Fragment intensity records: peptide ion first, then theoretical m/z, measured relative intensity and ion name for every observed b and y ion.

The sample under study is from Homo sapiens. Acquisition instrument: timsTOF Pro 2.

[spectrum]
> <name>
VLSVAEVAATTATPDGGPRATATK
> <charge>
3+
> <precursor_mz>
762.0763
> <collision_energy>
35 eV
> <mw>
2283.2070
#	m/z	Abundance	Ion
1	300.1918	145	b3
2	399.2602	285	b4
3	420.2453	379	y4
4	470.2973	464	b5
5	535.7831	591	y11 2+
6	599.3399	213	b6
7	621.8255	434	y13 2+
8	672.3493	536	y14 2+
9	698.4083	421	b7
10	722.8732	481	y15 2+
11	758.3917	255	y16 2+
12	769.4454	213	b8
13	793.9103	549	y17 2+
14	840.4825	38	b9
15	843.4445	353	y18 2+
16	858.4792	349	y9
17	907.9658	477	y19 2+
18	941.5302	366	b10
19	943.4843	1000	y20 2+
20	993.0186	549	y21 2+
21	1036.5345	277	y22 2+
22	1042.5779	43	b11
23	1070.5590	183	y11
24	1093.0765	362	y23 2+
25	1171.6066	289	y12
26	1343.6914	221	y14
27	1444.7390	247	y15

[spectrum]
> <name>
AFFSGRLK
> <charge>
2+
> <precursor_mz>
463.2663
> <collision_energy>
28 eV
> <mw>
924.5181
#	m/z	Abundance	Ion
1	416.2980	577	y3
2	473.3195	777	y4
3	560.3515	969	y5
4	707.4199	1000	y6
5	854.4883	562	y7

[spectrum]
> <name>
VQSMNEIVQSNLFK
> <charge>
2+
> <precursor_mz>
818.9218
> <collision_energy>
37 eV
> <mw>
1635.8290
#	m/z	Abundance	Ion
1	228.1343	313	b2
2	315.1663	713	b3
3	407.2653	357	y3
4	560.2497	443	b5
5	608.3402	849	y5
6	689.2923	638	b6
7	736.3988	519	y6
8	802.3763	389	b7
9	835.4672	1000	y7
10	901.4448	449	b8
11	948.5513	276	y8
12	1029.5034	465	b9
13	1077.5939	346	y9
14	1116.5354	281	b10
15	1191.6368	124	y10
16	1322.6772	346	y11
17	1343.6624	303	b12
18	1409.7094	481	y12

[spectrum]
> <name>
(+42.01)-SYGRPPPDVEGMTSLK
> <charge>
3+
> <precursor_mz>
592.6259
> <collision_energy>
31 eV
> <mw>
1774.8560
#	m/z	Abundance	Ion
1	253.6215	315	b4 2+
2	260.1969	244	y2
3	347.2289	290	y3
4	448.2766	136	y4
5	490.2419	23	y9 2+
6	506.2358	615	b4
7	506.2484	118	b9 2+
8	579.3171	227	y5
9	587.2946	335	y11 2+
10	603.2885	242	b5
11	635.8210	335	y12 2+
12	636.3385	640	y6
13	742.3823	1000	y14 2+
14	765.3811	267	y7
15	823.9140	277	y15 2+
16	864.4495	300	y8
17	912.4210	680	b8
18	979.4765	390	y9
19	1011.4894	126	b9
20	1076.5293	151	y10
21	1173.5820	131	y11
22	1197.5535	151	b11

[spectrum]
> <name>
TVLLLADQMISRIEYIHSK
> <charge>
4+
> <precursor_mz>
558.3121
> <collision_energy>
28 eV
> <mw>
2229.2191
#	m/z	Abundance	Ion
1	314.2074	696	b3
2	523.2931	912	y8 2+
3	540.3755	385	b5
4	566.8091	716	y9 2+
5	623.3511	655	y10 2+
6	688.8714	615	y11 2+
7	752.9007	729	y12 2+
8	776.3937	831	y6
9	845.9327	804	y14 2+
10	902.4747	750	y15 2+
11	959.0168	1000	y16 2+

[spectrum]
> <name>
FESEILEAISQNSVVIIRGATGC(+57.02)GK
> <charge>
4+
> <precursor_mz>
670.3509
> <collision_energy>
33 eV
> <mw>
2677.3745
#	m/z	Abundance	Ion
1	277.1183	306	b2
2	493.1929	210	b4
3	516.7846	245	y10 2+
4	566.3188	306	y11 2+
5	606.2770	203	b5
6	615.8530	574	y12 2+
7	650.2927	232	y7
8	659.3690	619	y13 2+
9	716.3904	1000	y14 2+
10	719.3610	190	b6
11	780.4197	348	y15 2+
12	806.3937	252	y8
13	823.9358	603	y16 2+
14	848.4036	184	b7
15	880.4778	377	y17 2+
16	915.9963	529	y18 2+
17	919.4407	478	b8
18	919.4778	313	y9
19	980.5176	274	y19 2+
20	1032.5248	261	b9
21	1032.5619	271	y10
22	1037.0597	358	y20 2+
23	1119.5569	187	b10
24	1131.6302	229	y11
25	1317.7307	71	y13

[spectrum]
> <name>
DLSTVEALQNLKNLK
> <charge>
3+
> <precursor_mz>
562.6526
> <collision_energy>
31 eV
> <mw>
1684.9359
#	m/z	Abundance	Ion
1	229.1183	394	b2
2	316.1503	385	b3
3	417.1980	277	b4
4	429.2638	643	y7 2+
5	502.3347	338	y4
6	521.3244	784	y9 2+
7	585.8457	605	y10 2+
8	615.4188	296	y5
9	635.3799	1000	y11 2+
10	685.9037	605	y12 2+
11	729.4197	925	y13 2+
12	729.4617	535	y6
13	857.5203	610	y7
14	970.6044	183	y8
15	1041.6415	319	y9
16	1170.6841	338	y10
17	1269.7526	427	y11

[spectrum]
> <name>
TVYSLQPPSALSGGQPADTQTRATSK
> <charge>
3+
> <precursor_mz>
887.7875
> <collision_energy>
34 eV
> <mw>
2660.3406
#	m/z	Abundance	Ion
1	364.1867	260	b3
2	451.2187	141	b4
3	564.3028	302	b5
4	692.3614	270	b6
5	789.4141	202	b7
6	809.4132	312	y16 2+
7	888.4478	396	y18 2+
8	985.5005	1000	y20 2+
9	1049.5298	299	y21 2+
10	1149.5879	109	y23 2+
11	1231.1195	219	y24 2+
12	1486.7537	117	b15

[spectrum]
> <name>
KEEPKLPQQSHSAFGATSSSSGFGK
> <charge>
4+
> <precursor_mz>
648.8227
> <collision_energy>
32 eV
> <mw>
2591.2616
#	m/z	Abundance	Ion
1	429.2036	705	y9 2+
2	484.2402	404	b4
3	495.2562	448	y5
4	582.2882	415	y6
5	583.3142	295	b10 2+
6	612.3351	137	b5
7	651.8437	661	b11 2+
8	669.3203	1000	y7
9	725.4192	257	b6
10	730.8782	623	b13 2+
11	756.3522	727	y8
12	857.4000	137	y9
13	868.4418	459	b16 2+
14	934.4321	524	y19 2+
15	985.4585	454	y11
16	990.9741	388	y20 2+
17	1132.5270	246	y12
18	1290.5961	175	y14